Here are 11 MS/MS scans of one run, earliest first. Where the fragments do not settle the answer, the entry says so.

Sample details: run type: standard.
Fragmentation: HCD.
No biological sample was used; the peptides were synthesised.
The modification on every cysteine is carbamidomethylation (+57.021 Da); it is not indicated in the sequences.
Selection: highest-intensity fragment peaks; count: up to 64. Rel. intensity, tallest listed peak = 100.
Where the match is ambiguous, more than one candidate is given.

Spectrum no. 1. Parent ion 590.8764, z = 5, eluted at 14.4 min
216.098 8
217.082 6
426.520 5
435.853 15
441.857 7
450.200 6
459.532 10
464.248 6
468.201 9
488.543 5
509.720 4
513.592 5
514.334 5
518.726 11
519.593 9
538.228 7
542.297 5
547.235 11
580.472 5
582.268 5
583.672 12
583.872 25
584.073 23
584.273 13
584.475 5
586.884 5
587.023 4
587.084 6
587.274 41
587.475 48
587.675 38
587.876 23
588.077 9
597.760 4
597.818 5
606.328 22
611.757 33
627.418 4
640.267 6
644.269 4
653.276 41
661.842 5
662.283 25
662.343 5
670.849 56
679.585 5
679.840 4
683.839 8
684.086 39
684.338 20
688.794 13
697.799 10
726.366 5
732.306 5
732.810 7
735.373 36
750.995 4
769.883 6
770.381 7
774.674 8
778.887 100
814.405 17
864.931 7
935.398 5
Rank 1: SHSHTQEQTGETASEEQRPGGPSANVTK
Reliability: 90%
Other possibilities: -
Peak annotations: y15^2+ (778.887), y13^2+ (670.849), precursor-NH3^5+ (587.475), b12-H2O^2+ (653.276), precursor-H2O^5+ (587.274), precursor-NH3^5+ isotope (587.675), y14^2+ (735.373), b11^2+ (611.757), b12^2+ (662.283), precursor-NH3^5+ 2nd isotope (587.876), y12^2+ (606.328), y16^2+ (814.405), b13-H2O^2+ (688.794), b10^2+ (547.235), b9^2+ (518.726), b13^2+ (697.799), y15^3+ (519.593), precursor-NH3^5+ 3rd isotope (588.077), b8^2+ (468.201), b10-H2O^2+ (538.228), b14-NH3^2+ (732.810), b12^3+ (441.857), y17^2+ (864.931), y15-NH3^2+ (770.381), y15-H2O^2+ (769.883), internal SE (217.082), y10^2+ (464.248), y13-H2O^2+ isotope (662.343), b8 (935.398), y11^2+ (542.297), y12-NH3^2+ (597.818), y14-H2O^2+ (726.366), y13-H2O^2+ (661.842), b14-H2O^2+ (732.306), b9-H2O^2+ (509.720)

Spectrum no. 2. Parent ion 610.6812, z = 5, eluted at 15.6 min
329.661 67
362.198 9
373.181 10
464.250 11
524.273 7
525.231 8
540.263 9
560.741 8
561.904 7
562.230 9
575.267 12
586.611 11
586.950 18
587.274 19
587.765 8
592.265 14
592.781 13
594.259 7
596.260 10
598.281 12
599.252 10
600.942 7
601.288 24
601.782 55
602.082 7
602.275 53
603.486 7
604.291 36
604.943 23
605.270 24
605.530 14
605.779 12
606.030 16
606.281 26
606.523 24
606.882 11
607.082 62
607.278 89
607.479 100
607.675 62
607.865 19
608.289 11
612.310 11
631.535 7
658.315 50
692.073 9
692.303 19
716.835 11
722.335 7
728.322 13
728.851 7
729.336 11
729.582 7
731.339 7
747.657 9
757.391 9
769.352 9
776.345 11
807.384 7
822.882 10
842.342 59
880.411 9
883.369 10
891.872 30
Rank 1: HFNKPVSGPSQAHDNHSFTTDHGESTSK
Reliability: 60%
Other possibilities: -
Peak annotations: precursor-NH3^5+ isotope (607.479), precursor-NH3^5+ (607.278), precursor-H2O^5+ (607.082), precursor-NH3^5+ 2nd isotope (607.675), y16-NH3^2+ (891.872), y11^2+ (605.270), y20^3+ (728.322), y6 (608.289), y22^3+ (776.345), y11-H2O^2+ (596.260), y7^2+ (373.181), b6^2+ (362.198)

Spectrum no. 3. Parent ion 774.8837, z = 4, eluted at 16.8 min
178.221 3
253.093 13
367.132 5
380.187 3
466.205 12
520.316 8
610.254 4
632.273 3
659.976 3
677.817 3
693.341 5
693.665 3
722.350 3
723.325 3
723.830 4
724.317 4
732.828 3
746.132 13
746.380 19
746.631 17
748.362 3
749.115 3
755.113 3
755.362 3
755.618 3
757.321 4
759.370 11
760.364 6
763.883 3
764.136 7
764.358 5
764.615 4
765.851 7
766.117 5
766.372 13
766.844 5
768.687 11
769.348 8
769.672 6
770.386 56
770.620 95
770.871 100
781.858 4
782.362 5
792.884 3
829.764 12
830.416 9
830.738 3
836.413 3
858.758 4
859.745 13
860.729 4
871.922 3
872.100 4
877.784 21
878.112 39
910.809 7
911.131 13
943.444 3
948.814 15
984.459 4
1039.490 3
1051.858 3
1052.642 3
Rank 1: DHNVGSPPKSPTHASPQHTQTEKDYPLK
Reliability: 90%
Other possibilities: -
Peak annotations: precursor-NH3^4+ isotope (770.871), precursor-NH3^4+ (770.620), precursor-H2O^4+ (770.386), y24^3+ isotope (878.112), y24^3+ (877.784), y26^3+ (948.814), b2 (253.093), b24^3+ (859.745), y22^3+ (829.764), b4 (466.205), y4 (520.316), y25^3+ (910.809), y18^3+ (693.341), b3 (367.132), b6 (610.254), y23^3+ (858.758), y19^3+ (722.350), b15-NH3^2+ (748.362), y14^2+ (836.413), y15^2+ (871.922), b13^2+ (677.817)

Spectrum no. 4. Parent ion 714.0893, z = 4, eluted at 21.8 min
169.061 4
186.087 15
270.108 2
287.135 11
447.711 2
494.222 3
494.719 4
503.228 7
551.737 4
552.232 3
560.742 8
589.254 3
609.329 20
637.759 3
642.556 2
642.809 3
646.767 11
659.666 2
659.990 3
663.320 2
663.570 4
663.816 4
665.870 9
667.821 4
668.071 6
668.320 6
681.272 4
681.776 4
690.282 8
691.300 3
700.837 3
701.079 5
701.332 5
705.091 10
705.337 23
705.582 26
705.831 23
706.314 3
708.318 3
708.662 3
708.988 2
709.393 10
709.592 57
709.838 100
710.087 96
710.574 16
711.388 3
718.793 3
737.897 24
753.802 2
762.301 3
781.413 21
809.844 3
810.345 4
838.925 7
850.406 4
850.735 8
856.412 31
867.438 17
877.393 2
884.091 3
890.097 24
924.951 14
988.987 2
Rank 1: GQTPNHNQQDGDSGSLGSPSASRESLVK
Reliability: 90%
Other possibilities: -
Peak annotations: precursor-NH3^4+ (709.838), precursor-NH3^4+ isotope (710.087), precursor-H2O^4+ (709.592), y25^3+ (856.412), y15^2+ (737.897), y26^3+ (890.097), y16^2+ (781.413), y12^2+ (609.329), y18^2+ (867.438), b2 (186.087), y19^2+ (924.951), b3 (287.135), b12^2+ (646.767), y14^2+ (709.393), y13^2+ (665.870), b10^2+ (560.742), b13^2+ (690.282), y17^2+ (838.925), b9^2+ (503.228), y26^4+ isotope (668.071), y26^4+ 2nd isotope (668.320), b13-NH3^2+ (681.776), y26^4+ (667.821), b2-NH3 (169.061), b10-H2O^2+ (551.737), b13-H2O^2+ (681.272), b16-NH3^2+ (810.345), b9-NH3^2+ (494.719), y25^4+ isotope (642.809), b11^2+ (589.254), b12-H2O^2+ (637.759), b9-H2O^2+ (494.222), b10-NH3^2+ (552.232), b14^2+ (718.793), b16-H2O^2+ (809.844), y25^4+ (642.556), b15-NH3^2+ (753.802), b8 (877.393), b3-NH3 (270.108), y20^2+ (988.987)

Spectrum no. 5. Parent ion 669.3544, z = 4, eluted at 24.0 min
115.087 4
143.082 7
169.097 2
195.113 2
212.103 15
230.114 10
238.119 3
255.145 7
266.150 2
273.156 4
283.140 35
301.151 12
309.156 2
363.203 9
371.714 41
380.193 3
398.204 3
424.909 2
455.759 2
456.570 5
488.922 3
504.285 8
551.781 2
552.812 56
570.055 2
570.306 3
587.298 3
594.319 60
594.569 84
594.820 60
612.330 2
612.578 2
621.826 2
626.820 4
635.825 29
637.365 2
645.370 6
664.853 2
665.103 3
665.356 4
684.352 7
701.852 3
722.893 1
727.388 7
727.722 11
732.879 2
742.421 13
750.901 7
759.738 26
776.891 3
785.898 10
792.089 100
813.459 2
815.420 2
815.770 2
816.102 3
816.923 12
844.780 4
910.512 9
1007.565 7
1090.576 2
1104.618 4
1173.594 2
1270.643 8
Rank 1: AASAPPPPDKLEGGGGPAPPPAPPSTGRK
Reliability: 99%
Other possibilities: -
Peak annotations: y25^3+ (792.089), y11^2+ (552.812), y7^2+ (371.714), b4-H2O (283.140), b14-H2O^2+ (635.825), y24^3+ (759.738), b3-H2O (212.103), y7 (742.421), b4 (301.151), y23^3+ isotope (727.722), b18^2+ (785.898), b3 (230.114), y9 (910.512), y7-NH3^2+ (363.203), b14-H2O (1270.643), y10^2+ (504.285), y23^3+ (727.388), y10 (1007.565), b2 (143.082), y17^2+ (750.901), y6 (645.370), a4 (273.156), y27^3+ (844.780), y11 (1104.618), precursor-NH3^4+ isotope (665.356), a2 (115.087), b5-H2O (380.193), b5 (398.204), b18-H2O^2+ (776.891), precursor-NH3^4+ (665.103), y26^3+ isotope (816.102), b16^2+ (701.852), internal AP (169.097), internal PP (195.113), y9^2+ (455.759), y8 (813.459), y23^2+ (1090.576), y13^3+ (424.909), y5-NH3^2+ (266.150), precursor-H2O^4+ (664.853), y18^2+ (815.420), y26^3+ (815.770)

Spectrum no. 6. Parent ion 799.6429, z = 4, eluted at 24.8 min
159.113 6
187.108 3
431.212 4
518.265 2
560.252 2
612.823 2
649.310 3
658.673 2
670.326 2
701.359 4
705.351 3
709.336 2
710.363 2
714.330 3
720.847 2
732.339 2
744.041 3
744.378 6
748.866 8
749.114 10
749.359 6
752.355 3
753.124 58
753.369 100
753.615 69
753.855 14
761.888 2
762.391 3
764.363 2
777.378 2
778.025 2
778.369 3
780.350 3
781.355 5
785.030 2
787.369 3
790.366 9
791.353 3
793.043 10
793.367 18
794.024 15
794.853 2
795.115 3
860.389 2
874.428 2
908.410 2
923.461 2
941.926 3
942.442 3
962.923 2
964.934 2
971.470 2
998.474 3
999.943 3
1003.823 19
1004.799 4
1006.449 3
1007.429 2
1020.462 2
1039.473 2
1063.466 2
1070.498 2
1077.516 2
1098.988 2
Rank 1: SVPSGNRPQQDQQGRPLSVQQQMMQQSR
Reliability: 90%
Other possibilities: -
Peak annotations: y26^3+ (1003.823), a2 (159.113), y6 (780.350), y5 (649.310), y24^3+ (942.442), b8-NH3 (778.369), b2 (187.108), b9 (923.461), y7 (908.410), y25^3+ (971.470), y4 (518.265)

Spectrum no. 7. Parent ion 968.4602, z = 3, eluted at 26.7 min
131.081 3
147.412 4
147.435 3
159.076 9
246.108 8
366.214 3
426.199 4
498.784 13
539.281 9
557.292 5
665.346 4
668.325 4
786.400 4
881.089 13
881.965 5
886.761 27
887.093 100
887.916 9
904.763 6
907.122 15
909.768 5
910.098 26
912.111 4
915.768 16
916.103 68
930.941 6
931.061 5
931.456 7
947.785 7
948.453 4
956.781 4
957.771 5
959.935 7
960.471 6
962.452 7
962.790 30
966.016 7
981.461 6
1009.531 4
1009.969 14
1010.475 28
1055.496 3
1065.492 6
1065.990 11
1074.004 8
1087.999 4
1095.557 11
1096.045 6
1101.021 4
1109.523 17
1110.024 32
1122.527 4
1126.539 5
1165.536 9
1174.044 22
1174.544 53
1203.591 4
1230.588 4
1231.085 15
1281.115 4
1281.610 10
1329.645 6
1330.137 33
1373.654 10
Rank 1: SASPTIEAQGTSPAHDNIAFQDSTSKDK
Reliability: 90%
Other possibilities: -
Peak annotations: y22^2+ isotope (1174.544), y21^2+ isotope (1110.024), precursor-NH3^3+ (962.790), y19^2+ isotope (1010.475), y25^3+ (886.761), y22^2+ (1174.044), y21^2+ (1109.523), y26^3+ (915.768), y19^2+ (1009.969), y20-NH3^2+ isotope (1065.990), b14-NH3 (1281.610), b2 (159.076), y22-NH3^2+ (1165.536), b6-H2O (539.281), y20^2+ (1074.004), b3 (246.108), precursor-H2O^3+ (962.452), y18^2+ (981.461), y20-NH3^2+ (1065.492), y17^2+ (930.941), y25^2+ (1329.645), b6 (557.292), y10 (1126.539), b7-H2O (668.325), y23^2+ (1230.588), y24^2+ (1281.115), y21-NH3^2+ (1101.021), b5-H2O (426.199), y6 (665.346), a2 (131.081), y9 (1055.496)

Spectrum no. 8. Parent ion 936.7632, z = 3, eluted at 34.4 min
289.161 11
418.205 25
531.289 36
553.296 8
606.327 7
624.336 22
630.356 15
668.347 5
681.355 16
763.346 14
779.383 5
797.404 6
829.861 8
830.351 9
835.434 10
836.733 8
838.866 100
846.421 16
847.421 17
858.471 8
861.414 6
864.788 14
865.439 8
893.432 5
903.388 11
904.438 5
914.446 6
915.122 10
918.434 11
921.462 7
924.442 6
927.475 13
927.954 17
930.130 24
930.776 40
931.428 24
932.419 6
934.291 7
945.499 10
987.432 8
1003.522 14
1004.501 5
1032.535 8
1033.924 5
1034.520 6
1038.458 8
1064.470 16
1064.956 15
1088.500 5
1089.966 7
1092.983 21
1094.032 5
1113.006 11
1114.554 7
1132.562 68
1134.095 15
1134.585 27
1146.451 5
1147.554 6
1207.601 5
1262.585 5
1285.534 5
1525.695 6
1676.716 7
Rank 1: LTGPPSAGPGPAEPDSDDDSSDLVIENR
Reliability: 99%
Other possibilities: -
Peak annotations: y15^2+ (838.866), b13 (1132.562), y4 (531.289), y3 (418.205), b7 (624.336), y21^2+ (1092.983), y20^2+ (1064.470), b8 (681.355), y5 (630.356), b12 (1003.522), y16^2+ (903.388), y2 (289.161), b10 (835.434), y8 (945.499), y15-NH3^2+ (830.351), y18^2+ (987.432), y7 (858.471), y15-H2O^2+ (829.861), b6 (553.296), y9 (1032.535), b7-H2O (606.327), y15 (1676.716), b13-H2O (1114.554), y10 (1147.554), y11 (1262.585)

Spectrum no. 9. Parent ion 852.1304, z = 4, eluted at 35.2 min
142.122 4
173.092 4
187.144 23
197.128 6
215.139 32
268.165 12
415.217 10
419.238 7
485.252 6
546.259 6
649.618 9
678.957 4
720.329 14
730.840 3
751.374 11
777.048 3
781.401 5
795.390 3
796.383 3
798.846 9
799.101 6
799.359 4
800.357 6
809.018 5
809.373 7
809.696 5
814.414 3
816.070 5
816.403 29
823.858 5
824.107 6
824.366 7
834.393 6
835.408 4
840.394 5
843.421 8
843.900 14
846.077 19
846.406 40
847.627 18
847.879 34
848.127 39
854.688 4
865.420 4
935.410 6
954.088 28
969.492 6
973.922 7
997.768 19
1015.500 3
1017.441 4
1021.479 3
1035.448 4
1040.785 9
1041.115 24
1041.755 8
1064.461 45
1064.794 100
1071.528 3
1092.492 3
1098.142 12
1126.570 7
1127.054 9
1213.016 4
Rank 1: LTAEMGLQHPYMSPYSCPEDEPTSQHPFR
Reliability: 90%
Other possibilities: -
Peak annotations: y27^3+ isotope (1064.794), y27^3+ (1064.461), precursor-NH3^4+ isotope (848.127), precursor-NH3^4+ (847.879), b2 (215.139), y24^3+ (954.088), y26^3+ isotope (1041.115), a2 (187.144), y25^3+ (997.768), precursor-H2O^4+ (847.627), y12^2+ (720.329), y28^3+ (1098.142), b3-H2O (268.165), b4 (415.217), y16^3+ (649.618), y26^3+ (1040.785), y16^2+ (973.922), y28^4+ 2nd isotope (824.366), y3 (419.238), y28^4+ isotope (824.107), y8 (969.492), b5 (546.259), y8^2+ (485.252), b2-H2O (197.128), y13^2+ (800.357), y28^4+ (823.858), y20^3+ (809.018), y17^2+ (1017.441), y20^2+ (1213.016), y21^3+ (854.688), internal TA (173.092)

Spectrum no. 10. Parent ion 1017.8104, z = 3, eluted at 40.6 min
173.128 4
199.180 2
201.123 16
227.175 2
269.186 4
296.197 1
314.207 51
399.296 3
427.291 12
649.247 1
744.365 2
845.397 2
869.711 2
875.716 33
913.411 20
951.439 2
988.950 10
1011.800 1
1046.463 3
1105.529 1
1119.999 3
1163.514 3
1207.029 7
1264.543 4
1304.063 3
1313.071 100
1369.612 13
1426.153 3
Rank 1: SLILPDSSFDGTESDRPEGAEYINPGER
Reliability: 90%
Other possibilities: -
Peak annotations: y24^2+ (1313.071), b3 (314.207), y25^3+ (913.411), b2 (201.123), y25^2+ (1369.612), b4 (427.291), y18^2+ (988.950), y22^2+ (1207.029), a2 (173.128), y23^2+ (1264.543), y20^2+ (1119.999), y19^2+ (1046.463), y21^2+ (1163.514), y26^2+ (1426.153), a4 (399.296), y24-H2O^2+ (1304.063), y13^2+ (744.365), y17-H2O^2+ (951.439), y15^2+ (845.397), internal LI-CO (199.180), internal LI (227.175), b3-H2O (296.197), internal PDSSFD (649.247), y10 (1105.529), precursor-H2O^3+ (1011.800)

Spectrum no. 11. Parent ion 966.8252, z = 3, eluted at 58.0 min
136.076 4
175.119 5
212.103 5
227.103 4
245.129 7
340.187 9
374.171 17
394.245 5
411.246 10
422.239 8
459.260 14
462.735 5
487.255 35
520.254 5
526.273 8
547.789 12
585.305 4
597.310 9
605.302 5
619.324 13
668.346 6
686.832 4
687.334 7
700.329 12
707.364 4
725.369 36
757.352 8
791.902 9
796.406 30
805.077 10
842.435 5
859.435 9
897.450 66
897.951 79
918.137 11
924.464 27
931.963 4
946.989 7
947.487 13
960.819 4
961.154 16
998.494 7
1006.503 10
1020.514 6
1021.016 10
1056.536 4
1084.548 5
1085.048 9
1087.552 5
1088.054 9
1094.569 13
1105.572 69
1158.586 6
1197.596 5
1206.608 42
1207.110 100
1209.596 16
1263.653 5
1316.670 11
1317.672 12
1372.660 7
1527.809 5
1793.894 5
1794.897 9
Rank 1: FPELPFGAFVPGGPLYDGLQAGAADHVR
Reliability: 99%
Other possibilities: -
Peak annotations: y24^2+ isotope (1207.110), y18^2+ isotope (897.951), b10 (1105.572), y18^2+ (897.450), y24^2+ (1206.608), y7 (725.369), b4 (487.255), y8 (796.406), y9 (924.464), b3 (374.171), y12 (1209.596), precursor-NH3^3+ (961.154), a4 (459.260), y11 (1094.569), internal PFGAFV (619.324), y19^2+ isotope (947.487), b13 isotope (1317.672), y11^2+ (547.789), b13 (1316.670), b9 (1006.503), y20^2+ isotope (1021.016), y3 (411.246), y15^2+ (791.902), y22^2+ isotope (1085.048), y18 isotope (1794.897), internal PEL (340.187), y5 (597.310), b8 (859.435), y4 (526.273), internal PGGPL (422.239), y13^2+ isotope (687.334), y19^2+ (946.989), y13 (1372.660), b2 (245.129), y6 (668.346), y20^2+ (1020.514), y1 (175.119), y22^2+ (1084.548), y18 (1793.894), y25^3+ (842.435), internal PGG (212.103), b10-H2O (1087.552), internal PFGAF (520.254), y12^2+ (605.302), y9^2+ (462.735), y24-H2O^2+ (1197.596), internal PGGPLY (585.305), y13^2+ (686.832), precursor-H2O^3+ (960.819), Imm-Y (136.076), internal PE (227.103), y7-H2O (707.364)